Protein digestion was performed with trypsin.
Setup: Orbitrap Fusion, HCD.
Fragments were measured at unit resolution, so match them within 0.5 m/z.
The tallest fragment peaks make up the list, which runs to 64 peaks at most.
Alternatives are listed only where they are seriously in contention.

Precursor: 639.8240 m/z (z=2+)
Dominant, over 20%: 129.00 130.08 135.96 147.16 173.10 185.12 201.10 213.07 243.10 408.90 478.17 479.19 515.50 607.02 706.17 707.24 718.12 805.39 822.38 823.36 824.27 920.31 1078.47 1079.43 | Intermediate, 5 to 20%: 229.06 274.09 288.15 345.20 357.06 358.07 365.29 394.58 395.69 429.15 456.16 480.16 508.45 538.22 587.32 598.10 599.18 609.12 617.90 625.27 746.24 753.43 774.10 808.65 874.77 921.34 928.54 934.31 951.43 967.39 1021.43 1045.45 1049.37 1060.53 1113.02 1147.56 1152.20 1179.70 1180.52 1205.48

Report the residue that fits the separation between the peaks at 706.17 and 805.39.
That is a gap of 99.22, so it matches valine (V) (residue mass 99.07).

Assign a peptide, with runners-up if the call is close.
  VTGTDVPMPYAK	secure, 99%

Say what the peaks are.
129.00 y1-H2O
135.96 immonium Y
147.16 y1
173.10 a2
201.10 b2
456.16 b5-H2O
478.17 y4
479.19 y4 iso1
609.12 y5
706.17 y6
707.24 y6 iso1
805.39 y7
920.31 y8
921.34 y8 iso1
1021.43 y9
1078.47 y10
1079.43 y10 iso1
1179.70 y11

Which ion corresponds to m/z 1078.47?
The signal at m/z 1078.47 is annotated y10: the last 10 residues (GTDVPMPYAK), charge 1+.

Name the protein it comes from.
Pyruvate dehydrogenase E1 component subunit beta (pdhb.L, Q5XGY5), residues 325 to 336; the same sequence is also encoded elsewhere (other genes: 1).

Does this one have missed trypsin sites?
No missed cleavages.

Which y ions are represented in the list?
y1, y4, y5, y6, y7, y8, y9, y10 and y11.